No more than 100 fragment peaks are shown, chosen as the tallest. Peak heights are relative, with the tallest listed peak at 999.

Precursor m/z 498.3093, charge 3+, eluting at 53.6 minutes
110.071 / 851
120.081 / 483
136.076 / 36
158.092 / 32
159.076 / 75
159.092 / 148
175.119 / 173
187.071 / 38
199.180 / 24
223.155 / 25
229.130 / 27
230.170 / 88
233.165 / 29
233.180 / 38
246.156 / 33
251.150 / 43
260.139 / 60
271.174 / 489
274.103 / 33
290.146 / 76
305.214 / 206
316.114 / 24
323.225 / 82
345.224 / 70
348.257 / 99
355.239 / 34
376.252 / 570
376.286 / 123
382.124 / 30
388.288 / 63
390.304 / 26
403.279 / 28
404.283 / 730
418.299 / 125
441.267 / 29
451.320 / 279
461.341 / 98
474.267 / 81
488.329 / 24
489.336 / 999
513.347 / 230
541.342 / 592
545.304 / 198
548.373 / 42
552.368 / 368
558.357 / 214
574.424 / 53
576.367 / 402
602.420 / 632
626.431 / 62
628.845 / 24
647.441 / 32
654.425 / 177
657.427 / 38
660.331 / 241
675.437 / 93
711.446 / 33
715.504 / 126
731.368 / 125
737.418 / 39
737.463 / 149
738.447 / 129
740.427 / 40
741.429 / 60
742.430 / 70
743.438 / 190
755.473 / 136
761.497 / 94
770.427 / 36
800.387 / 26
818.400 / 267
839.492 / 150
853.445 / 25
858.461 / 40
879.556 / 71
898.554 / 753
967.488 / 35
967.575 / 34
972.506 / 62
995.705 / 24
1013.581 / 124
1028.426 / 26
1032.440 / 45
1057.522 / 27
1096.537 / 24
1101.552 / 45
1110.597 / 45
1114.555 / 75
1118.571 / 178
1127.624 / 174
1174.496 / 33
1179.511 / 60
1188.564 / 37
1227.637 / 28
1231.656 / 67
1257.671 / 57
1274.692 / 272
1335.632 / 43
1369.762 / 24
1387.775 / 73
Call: [TMTpro]-VHLTWTK[TMTpro] - firm, 99%
PTMs: a TMTpro tag on the N-terminus and a TMTpro tag on K7; Formula: C58[13C]14H115N13[15N]4O16; Error: +0.1 ppm
Peak assignments: 110.071 is imm(H), 404.283 is b1, 541.342 is b2, 271.174 is b2²⁺, 552.368 is y2, 451.320 is y1, 513.347 is a2, 305.214 is tag ion, 654.425 is b3, 839.492 is y4, 737.463 is b4-H2O, 159.092 is imm(W), 755.473 is b4, 738.447 is y3, 376.286 is a1, 626.431 is a3

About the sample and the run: The sample derives from Rattus norvegicus. Experimental condition: material: hippocampus; time: young adult (8 weeks old at start); tmt mix: ethanol gavage and water gavage rats; fraction: 21. The digest was prepared with trypsin. The data come from Q Exactive HF.